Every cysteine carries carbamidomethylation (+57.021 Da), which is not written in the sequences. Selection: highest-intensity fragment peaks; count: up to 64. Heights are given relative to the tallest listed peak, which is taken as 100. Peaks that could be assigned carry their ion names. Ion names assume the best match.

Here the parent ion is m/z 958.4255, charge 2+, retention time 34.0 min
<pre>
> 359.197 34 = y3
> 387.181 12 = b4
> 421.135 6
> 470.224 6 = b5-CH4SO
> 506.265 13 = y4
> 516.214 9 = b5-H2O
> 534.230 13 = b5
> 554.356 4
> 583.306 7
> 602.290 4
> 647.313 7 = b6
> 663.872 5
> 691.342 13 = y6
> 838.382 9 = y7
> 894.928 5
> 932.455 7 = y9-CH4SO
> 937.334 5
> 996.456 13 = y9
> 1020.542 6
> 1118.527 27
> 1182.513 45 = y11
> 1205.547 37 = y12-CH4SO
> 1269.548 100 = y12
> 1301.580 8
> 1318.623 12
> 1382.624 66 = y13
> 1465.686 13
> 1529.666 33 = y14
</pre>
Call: SDALM(+15.99)LSGESAM(+15.99)GQFPDK, probability 0.99
Modifications: oxidation on M5 and oxidation on M12
Chemical formula: C79H126N20O31S2
Precursor mass error: +1.3 ppm
Backbone bonds with an ion: 9 of 17

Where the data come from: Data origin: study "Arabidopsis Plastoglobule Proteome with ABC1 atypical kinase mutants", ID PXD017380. The sample derives from Arabidopsis thaliana. The sample: strain: Col-0; time: 2.5 weeks growth; medium: soil, 16 hour photoperiod. Protease for the digest: trypsin. Note that the instrument was Q Exactive.